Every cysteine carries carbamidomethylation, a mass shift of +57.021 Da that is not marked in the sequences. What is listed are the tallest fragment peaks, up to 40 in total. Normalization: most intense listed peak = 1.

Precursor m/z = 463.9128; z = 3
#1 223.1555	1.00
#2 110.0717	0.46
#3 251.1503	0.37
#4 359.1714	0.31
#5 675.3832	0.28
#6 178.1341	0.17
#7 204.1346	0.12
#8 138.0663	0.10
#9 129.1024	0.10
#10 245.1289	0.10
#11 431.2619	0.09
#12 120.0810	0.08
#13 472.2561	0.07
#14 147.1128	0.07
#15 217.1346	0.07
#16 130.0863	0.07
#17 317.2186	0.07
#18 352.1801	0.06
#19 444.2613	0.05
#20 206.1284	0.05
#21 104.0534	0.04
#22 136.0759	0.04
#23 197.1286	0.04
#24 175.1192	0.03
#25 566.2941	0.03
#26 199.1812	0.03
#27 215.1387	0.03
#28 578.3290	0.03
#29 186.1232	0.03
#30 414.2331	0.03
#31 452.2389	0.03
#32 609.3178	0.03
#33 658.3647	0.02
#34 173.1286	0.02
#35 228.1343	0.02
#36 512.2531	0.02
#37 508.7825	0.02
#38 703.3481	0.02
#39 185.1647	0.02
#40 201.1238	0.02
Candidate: ELMLSLHEYVR, very strong, 99%
Modifications: none; Theoretical neutral mass: 1388.7122 Da; Mass error: +3.1 ppm; Explained intensity: 18%; Bond coverage: 5 of 10; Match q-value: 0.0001; Taxon: Caenorhabditis elegans
Peak assignments: immonium M (104.0534), immonium H (110.0717), immonium Y (136.0759), y1 (175.1192), a2 (215.1387), y5^2 (352.1801), y7^2 (452.2389), y8^2 (508.7825), y4 (566.2941), y5 (703.3481)

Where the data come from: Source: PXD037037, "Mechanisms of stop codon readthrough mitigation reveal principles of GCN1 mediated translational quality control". The study's record names Caenorhabditis elegans and Homo sapiens. Proteins were cut into peptides with trypsin. Recorded with HCD fragmentation (instrument: Q Exactive HF).